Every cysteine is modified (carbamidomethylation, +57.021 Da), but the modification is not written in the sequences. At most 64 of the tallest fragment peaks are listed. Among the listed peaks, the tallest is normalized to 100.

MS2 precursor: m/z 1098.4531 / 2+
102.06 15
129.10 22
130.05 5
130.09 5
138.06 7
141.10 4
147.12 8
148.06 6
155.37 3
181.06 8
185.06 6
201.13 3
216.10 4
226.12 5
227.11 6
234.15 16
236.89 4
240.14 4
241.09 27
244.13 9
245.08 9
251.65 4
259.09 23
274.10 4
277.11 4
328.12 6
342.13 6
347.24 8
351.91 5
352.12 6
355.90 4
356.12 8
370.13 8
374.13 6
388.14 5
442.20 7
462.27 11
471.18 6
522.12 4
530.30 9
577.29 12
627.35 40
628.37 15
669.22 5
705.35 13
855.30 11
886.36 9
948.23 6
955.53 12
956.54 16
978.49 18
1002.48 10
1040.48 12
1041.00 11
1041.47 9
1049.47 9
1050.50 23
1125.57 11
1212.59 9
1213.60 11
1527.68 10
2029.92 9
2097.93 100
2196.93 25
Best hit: KDS[+79.9663]EEGEESFSSVQDDLSK
Confidence: highly likely
Mods: phosphorylation on S3; Formula: C86H135N22O43P; Monoisotopic mass: 2194.8791 Da; Cleavages seen: 12 of 18; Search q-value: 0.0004; Taxon: Mus musculus; Order not shown by the fragments: K1-D2, S3-E5, G6-E7, S11-V13
Fragment assignments:
m/z 102.06: imm(E)
m/z 129.10: y1-H2O
m/z 130.09: y1-NH3
m/z 147.12: y1
m/z 226.12: b2-H2O
m/z 227.11: b2-NH3
m/z 234.15: y2
m/z 244.13: b2
m/z 347.24: y3
m/z 442.20: b4-H3PO4
m/z 462.27: y4
m/z 577.29: y5
m/z 669.22: b5
m/z 705.35: y6
m/z 855.30: b7
m/z 886.36: b8-H3PO4
m/z 978.49: y9
m/z 1049.47: p-H3PO4^2
m/z 1125.57: y10
m/z 1212.59: y11
m/z 1213.60: y11 13C
m/z 1527.68: y14

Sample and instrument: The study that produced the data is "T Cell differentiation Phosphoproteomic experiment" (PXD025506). Sample origin: Mus musculus. Conditions of this sample: strain: D10.G4.1 T cell line; material: CD4+ T cells; time: 10 min; medium: RPMI 1640 with 10% fetal bovine serum and IL-2; extract: Fe-NTA phosphopeptide enrichment of tryptic digest. Protease for the digest: trypsin. Acquisition was done on Q Exactive HF.